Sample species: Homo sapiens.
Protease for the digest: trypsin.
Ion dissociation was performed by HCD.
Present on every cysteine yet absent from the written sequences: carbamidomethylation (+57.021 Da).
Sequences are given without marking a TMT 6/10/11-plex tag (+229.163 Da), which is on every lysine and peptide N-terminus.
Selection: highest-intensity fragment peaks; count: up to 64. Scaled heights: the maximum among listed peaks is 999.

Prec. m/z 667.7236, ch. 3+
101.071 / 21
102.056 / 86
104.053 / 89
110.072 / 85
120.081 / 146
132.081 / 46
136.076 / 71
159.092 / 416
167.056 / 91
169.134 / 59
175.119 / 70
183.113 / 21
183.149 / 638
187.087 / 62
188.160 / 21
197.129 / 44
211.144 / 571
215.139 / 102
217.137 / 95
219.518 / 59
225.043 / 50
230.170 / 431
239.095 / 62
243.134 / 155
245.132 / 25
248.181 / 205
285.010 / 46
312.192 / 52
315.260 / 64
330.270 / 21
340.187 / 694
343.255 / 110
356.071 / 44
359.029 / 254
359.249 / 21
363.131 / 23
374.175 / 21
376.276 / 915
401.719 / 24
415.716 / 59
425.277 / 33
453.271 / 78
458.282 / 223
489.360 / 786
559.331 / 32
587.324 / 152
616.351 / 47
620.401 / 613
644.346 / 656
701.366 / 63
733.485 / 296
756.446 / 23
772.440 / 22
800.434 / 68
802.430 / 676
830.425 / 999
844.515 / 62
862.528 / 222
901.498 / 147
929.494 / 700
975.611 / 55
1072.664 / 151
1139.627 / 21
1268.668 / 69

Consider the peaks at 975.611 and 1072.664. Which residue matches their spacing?
The separation is 97.053, consistent with proline (P) at residue mass 97.053.

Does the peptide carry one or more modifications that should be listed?
No, none.

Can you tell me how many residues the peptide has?
Length: 13 residues.

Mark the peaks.
y1 376.276 | y2 489.360 | y3 620.401 | y4 733.485 | y5 862.528 | y6 975.611 | y7 1072.664 | y11²⁺ 772.440 | b1 343.255 | b2 458.282 | b3 587.324 | b4 644.346 | b5 830.425 | b6 929.494 | b8 1139.627 | b9 1268.668 | y1-NH3 359.249 | y5-H2O 844.515 | a1 315.260 | a3 559.331 | a4 616.351 | a5 802.430 | a6 901.498 | internal VP-CO 169.134 | internal PL-CO 183.149 | internal VP 197.129 | internal PL 211.144 | internal LE-CO 215.139 | internal IM-CO 217.137 | internal LE 243.134 | internal IM 245.132 | internal PLE 340.187 | internal EIM 374.175 | internal PLEI 453.271 | immonium E 102.056 | immonium M 104.053 | immonium W 159.092 | whole tag 230.170

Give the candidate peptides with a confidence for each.
LDEGWVPLEIMIK (high)

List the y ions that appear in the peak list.
y1, y2, y3, y4, y5, y6, y7 and y11.

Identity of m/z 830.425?
The ion observed at m/z 830.425 is b5. It represents the first 5 residues (LDEGW), charge 1+.

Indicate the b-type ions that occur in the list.
b1, b2, b3, b4, b5, b6, b8 and b9.